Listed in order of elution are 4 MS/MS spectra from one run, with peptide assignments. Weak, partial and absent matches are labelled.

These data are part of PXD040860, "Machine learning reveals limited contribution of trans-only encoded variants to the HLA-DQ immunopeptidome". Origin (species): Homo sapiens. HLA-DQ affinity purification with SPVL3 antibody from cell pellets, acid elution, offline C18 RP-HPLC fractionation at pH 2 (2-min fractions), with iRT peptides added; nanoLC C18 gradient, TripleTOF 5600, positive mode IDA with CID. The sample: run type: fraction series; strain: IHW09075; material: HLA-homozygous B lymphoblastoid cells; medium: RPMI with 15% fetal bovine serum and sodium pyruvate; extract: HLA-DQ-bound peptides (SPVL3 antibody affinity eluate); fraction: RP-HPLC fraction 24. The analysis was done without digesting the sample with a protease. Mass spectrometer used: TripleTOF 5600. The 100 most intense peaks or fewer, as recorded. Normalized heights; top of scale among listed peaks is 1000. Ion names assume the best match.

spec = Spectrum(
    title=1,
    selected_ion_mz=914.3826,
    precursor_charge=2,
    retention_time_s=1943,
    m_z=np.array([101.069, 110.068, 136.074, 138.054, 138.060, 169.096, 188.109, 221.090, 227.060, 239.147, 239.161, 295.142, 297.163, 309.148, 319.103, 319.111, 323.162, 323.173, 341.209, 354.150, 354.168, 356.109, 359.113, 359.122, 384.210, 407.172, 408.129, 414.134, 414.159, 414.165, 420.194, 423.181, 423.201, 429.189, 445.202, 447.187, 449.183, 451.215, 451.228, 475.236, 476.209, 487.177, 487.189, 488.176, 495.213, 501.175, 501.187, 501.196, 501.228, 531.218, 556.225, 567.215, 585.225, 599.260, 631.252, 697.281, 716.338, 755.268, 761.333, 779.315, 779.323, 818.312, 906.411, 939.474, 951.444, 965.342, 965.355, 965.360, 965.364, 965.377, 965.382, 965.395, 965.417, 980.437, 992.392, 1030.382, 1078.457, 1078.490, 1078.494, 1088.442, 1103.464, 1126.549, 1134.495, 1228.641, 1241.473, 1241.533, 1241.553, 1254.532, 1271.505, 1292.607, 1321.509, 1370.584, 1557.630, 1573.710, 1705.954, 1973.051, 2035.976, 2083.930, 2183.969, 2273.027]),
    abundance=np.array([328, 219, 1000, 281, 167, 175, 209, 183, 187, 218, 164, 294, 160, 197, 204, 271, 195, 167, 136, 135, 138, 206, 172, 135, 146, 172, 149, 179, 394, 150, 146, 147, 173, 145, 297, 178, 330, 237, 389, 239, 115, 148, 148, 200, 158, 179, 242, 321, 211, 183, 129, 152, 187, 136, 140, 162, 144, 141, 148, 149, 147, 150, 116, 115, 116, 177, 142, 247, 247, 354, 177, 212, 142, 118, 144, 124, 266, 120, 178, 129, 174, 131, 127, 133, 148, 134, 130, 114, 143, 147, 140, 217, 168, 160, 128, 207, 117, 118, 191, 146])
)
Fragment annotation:
414.159 → y_3
501.196 → y_4
779.315 → y_6
965.364 → y_8
1078.457 → y_9
1241.533 → y_10
1370.584 → y_11
101.069 → Imm-Q
136.074 → Imm-Y
Interpretation: VDQDEYIADMFSHEE (strong, 90%)
Matched intensity: 16%; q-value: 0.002; Protein: Reticulocalbin-1 (RCN1, Q15293)

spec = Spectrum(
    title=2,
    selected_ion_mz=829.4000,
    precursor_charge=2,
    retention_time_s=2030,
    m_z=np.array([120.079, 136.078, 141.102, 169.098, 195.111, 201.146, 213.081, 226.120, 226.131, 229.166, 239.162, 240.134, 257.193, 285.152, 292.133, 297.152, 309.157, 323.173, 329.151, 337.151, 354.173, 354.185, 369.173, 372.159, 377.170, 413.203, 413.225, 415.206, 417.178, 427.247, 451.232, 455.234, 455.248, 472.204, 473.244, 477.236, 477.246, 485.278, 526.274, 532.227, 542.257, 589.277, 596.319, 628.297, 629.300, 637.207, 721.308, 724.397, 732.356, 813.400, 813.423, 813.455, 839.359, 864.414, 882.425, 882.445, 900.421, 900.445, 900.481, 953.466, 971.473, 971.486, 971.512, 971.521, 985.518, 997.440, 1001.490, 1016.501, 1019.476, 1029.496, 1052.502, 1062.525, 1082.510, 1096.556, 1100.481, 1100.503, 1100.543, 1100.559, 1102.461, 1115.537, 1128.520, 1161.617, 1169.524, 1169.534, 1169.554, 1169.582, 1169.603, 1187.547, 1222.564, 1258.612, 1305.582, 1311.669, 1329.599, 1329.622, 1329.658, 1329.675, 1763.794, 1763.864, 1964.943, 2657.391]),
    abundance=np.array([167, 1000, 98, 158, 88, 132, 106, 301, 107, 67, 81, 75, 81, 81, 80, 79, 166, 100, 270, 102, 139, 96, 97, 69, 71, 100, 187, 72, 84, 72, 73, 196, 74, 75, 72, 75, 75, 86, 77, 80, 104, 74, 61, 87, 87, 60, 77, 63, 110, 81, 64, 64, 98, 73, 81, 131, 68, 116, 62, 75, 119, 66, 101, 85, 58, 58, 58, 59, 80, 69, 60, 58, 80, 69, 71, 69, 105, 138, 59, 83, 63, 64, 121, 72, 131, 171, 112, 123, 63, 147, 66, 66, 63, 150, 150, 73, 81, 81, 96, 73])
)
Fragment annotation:
329.151 → y_2
169.098 → b_2
526.274 → b_5
813.423 → b_8
900.445 → b_9
971.486 → b_10
1100.543 → b_11
1187.547 → b_12
1258.612 → b_13
1329.622 → b_14
882.445 → b_9-H2O
953.466 → b_10-H2O
1082.510 → b_11-H2O
1169.554 → b_12-H2O
1311.669 → b_14-H2O
141.102 → a_2
455.234 → PPPY internal
542.257 → PPPYS internal
629.300 → PPPYSS internal
120.079 → Imm-F
136.078 → Imm-Y
Interpretation: APPPYSSISAESAAYF (very strong, 99%)
Matched intensity: 33%; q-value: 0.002; Protein: NEDD4 family-interacting protein 1 (NDFIP1, Q9BT67)

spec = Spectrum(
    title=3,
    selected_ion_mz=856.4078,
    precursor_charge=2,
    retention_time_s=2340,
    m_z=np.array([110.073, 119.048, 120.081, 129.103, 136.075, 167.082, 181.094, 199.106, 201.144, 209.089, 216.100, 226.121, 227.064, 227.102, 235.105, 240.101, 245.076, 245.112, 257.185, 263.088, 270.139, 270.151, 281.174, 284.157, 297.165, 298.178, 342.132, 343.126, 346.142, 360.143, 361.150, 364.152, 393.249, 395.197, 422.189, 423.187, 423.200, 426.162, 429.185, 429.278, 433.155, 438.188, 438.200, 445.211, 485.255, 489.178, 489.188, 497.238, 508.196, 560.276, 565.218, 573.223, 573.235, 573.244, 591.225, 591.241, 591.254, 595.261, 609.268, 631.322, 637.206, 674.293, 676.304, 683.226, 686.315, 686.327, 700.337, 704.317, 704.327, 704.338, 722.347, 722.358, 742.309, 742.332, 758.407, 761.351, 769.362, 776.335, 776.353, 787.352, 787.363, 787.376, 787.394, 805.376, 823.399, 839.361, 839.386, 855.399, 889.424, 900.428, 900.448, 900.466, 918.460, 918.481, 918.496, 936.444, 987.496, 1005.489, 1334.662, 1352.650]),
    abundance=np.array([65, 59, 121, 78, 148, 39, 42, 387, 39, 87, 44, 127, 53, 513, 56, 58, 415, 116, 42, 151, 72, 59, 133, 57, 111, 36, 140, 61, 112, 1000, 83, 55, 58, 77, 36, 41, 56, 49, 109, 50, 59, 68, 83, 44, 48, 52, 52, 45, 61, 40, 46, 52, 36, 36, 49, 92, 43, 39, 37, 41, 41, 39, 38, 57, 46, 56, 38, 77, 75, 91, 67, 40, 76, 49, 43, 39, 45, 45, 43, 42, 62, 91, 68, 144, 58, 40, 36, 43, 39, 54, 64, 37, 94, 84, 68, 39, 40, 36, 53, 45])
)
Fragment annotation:
263.088 → y_2
360.143 → y_3
489.178 → y_4
776.335 → y_7
889.424 → y_8
508.196 → b_5
609.268 → b_6
722.347 → b_7
823.399 → b_8
936.444 → b_9
1352.650 → b_13
245.076 → y_2-H2O
342.132 → y_3-H2O
343.126 → b_4-H2O
591.241 → b_6-H2O
704.327 → b_7-H2O
805.376 → b_8-H2O
918.460 → b_9-H2O
1005.489 → b_10-H2O
1334.662 → b_13-H2O
346.142 → TDF-H2O internal
364.152 → TDF internal
429.278 → TLTI internal
120.081 → Imm-F
361.150 → y_3 13C
Interpretation: SGTDFTLTISSLEPED (very strong, 99%)
Matched intensity: 38%; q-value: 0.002; Protein: Immunoglobulin kappa variable 3-11 (IGKV3-11, P04433)

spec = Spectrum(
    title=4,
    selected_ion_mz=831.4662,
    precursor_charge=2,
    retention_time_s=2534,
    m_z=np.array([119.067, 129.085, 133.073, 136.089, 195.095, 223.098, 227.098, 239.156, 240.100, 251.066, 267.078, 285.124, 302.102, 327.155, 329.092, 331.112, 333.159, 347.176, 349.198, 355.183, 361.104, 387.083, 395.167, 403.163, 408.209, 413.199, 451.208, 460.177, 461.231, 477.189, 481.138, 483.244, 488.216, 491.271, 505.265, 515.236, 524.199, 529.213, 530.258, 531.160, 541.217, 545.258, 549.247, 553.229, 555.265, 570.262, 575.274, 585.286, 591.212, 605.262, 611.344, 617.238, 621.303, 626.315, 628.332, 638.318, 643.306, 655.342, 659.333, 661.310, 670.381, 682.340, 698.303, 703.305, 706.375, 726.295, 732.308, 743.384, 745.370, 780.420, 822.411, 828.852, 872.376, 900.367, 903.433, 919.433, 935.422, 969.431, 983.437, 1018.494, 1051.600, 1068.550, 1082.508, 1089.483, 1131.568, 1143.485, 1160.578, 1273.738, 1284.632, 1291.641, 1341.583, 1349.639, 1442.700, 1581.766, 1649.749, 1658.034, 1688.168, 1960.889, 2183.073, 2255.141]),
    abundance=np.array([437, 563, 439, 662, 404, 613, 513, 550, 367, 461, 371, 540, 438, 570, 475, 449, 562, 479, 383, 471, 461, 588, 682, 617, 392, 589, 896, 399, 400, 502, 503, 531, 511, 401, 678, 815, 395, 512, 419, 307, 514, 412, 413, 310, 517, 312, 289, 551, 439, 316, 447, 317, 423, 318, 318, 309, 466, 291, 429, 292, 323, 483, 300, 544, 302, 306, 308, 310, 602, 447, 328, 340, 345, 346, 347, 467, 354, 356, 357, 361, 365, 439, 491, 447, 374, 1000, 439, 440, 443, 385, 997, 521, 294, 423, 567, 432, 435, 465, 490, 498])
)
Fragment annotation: -
Interpretation: none found